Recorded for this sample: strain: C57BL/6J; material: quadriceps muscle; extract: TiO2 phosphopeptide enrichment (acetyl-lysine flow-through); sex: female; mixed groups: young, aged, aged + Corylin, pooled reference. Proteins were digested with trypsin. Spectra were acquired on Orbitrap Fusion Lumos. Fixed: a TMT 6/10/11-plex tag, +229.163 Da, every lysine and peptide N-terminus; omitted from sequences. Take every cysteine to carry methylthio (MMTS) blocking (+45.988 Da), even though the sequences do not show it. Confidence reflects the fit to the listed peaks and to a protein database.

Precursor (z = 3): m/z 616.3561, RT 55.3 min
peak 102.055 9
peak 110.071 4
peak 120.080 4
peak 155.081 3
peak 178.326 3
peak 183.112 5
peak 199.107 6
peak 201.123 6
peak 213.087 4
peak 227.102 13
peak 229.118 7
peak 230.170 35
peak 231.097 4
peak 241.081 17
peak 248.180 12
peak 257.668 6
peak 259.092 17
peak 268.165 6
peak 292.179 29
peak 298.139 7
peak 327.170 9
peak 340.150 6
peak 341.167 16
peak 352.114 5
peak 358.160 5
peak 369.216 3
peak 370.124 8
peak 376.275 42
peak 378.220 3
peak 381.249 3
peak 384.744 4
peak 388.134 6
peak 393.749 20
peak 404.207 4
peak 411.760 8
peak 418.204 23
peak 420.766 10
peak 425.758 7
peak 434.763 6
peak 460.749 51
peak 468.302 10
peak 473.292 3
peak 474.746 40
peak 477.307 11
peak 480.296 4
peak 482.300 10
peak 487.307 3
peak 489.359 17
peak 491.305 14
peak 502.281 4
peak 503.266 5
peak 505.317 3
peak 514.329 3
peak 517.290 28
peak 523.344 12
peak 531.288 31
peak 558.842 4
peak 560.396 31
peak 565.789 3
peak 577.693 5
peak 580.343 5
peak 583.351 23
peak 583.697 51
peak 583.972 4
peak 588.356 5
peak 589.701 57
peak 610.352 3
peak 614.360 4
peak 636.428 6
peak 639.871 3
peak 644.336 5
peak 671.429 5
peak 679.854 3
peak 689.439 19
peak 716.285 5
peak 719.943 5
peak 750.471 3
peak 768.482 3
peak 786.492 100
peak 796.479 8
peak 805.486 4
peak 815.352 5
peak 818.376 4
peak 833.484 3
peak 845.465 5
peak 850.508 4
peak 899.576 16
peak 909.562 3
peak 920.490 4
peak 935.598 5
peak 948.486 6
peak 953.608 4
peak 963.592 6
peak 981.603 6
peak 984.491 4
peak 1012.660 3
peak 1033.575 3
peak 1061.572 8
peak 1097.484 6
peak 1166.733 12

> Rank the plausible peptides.
QRS[+79.9663]PGLLPEALK
How sure: 0.98

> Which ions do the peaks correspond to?
376.275 is y1 +K; 489.359 is y2 +L; 560.396 is y3 +A; 689.439 is y4 +E; 786.492 is y5 +P; 393.749 is y5 2+; 899.576 is y6 +L; 1012.660 is y7 +L; 1166.733 is y9 +PG; 514.329 is b2 +QR; 257.668 is b2 2+; 341.167 is b3 2+ +S[+79.9663]; 418.204 is b5 2+ +PG; 948.486 is b6 +L; 474.746 is b6 2+; 1061.572 is b7 +L; 531.288 is b7 2+; 644.336 is b9 2+ +PE; 679.854 is b10 2+ +A; 671.429 is y4-H2O; 768.482 is y5-H2O; 384.744 is y5-H2O 2+; 583.351 is b3-H3PO4; 292.179 is b3-H3PO4 2+; 818.376 is b5-NH3; 369.216 is b5-H3PO4 2+; 850.508 is b6-H3PO4; 425.758 is b6-H3PO4 2+; 963.592 is b7-H3PO4; 482.300 is b7-H3PO4 2+; 920.490 is a6; 1033.575 is a7; 583.697 is p-H3PO4 3+; 610.352 is p-H2O 3+; 155.081 is int(PG); 199.107 is int(PE-CO); 227.102 is int(PE); 268.165 is int(PGL); 298.139 is int(PEA); 381.249 is int(PGLL); 102.055 is immonium E; 230.170 is whole tag